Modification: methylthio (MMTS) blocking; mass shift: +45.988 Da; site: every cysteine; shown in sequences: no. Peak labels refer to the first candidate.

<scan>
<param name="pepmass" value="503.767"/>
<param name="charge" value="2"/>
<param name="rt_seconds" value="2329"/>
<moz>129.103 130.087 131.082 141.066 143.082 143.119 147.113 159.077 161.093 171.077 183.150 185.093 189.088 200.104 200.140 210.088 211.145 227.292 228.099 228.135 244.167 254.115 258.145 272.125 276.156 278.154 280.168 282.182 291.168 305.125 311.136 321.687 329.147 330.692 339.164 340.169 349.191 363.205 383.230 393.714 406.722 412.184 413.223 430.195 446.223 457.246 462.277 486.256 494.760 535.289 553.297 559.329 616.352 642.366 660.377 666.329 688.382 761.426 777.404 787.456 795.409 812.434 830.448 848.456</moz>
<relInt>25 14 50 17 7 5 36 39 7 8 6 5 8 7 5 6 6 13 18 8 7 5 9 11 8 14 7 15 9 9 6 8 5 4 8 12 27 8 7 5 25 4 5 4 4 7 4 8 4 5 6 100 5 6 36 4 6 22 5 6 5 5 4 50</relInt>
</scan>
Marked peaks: y1-18 (129.103); y1-17 (130.087); a2 (131.082); b2-18 (141.066); y1 (147.113); b2 (159.077); internal TS-28 (161.093); internal TS-18 (171.077); internal PI-28 (183.150); internal TS (189.088); internal PI (211.145); b3-18 (228.099); y2 (278.154); y5^2 (280.168); internal PIA (282.182); y6-18^2 (321.687); b4-18 (329.147); y6^2 (330.692); y3 (349.191); internal TPIA (383.230); internal PIAM (413.223); b5-18 (430.195); y4 (462.277); parent-18^2 (494.760); y5 (559.329); y6-18 (642.366); y6 (660.377); y7 (761.426); y8-18 (830.448); y8 (848.456)
Candidate sequences:
1. GTSTTPIAMK [high, 99%]
Molecular formula: C42H75N11O15S; Monoisotopic mass: 1005.5165 Da; Share of listed intensity explained: 69%; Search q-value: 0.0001; Neutral mass: 1005.519 Da

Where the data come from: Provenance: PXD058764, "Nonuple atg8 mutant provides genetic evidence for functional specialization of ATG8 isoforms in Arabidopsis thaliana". Source species: Arabidopsis thaliana. Experimental condition: strain: Col-0; material: seedlings, 7-day-old; extract: streptavidin pull-down of biotinylated proteins, on-bead trypsin digest. Protein cleavage by trypsin. Acquisition: HCD on Orbitrap Exploris 480.